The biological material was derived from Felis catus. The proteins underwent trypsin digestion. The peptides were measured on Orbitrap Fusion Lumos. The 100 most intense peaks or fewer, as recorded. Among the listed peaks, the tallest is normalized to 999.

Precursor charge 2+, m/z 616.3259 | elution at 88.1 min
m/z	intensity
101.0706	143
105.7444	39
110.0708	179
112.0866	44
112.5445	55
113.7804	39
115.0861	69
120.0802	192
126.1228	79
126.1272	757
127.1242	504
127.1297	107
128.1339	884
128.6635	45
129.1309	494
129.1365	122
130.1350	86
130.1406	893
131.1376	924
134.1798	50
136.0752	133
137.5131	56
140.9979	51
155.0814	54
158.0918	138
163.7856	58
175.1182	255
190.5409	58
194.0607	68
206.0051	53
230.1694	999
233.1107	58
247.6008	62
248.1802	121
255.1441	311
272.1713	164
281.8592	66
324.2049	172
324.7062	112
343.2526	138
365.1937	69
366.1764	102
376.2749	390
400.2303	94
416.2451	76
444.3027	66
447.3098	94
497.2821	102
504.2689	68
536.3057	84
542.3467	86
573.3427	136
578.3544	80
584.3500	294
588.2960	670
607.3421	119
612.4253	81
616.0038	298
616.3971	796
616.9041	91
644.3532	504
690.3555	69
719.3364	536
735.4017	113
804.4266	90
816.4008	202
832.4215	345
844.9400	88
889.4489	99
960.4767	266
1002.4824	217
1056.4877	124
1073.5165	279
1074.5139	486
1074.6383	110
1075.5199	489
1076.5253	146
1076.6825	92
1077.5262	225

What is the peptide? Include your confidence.
1. (+229.16)-WGDMIQPR 99%

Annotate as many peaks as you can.
230.1694 cleaved tag; 131.1376 reporter ion; 130.1406 reporter ion; 128.1339 reporter ion; 126.1272 reporter ion; 588.2960 b3; 719.3364 b4; 127.1242 reporter ion; 644.3532 y5; 129.1309 reporter ion; 832.4215 b5; 255.1441 y2-NH3; 960.4767 b6; 175.1182 y1; 816.4008 y7; 272.1713 y2; 101.0706 imm. Q; 158.0918 y1-NH3; 129.1365 reporter ion; 127.1297 reporter ion; 400.2303 y3; 804.4266 a5; 130.1350 reporter ion; 126.1228 reporter ion; 416.2451 b1; 112.0866 imm. R-NH3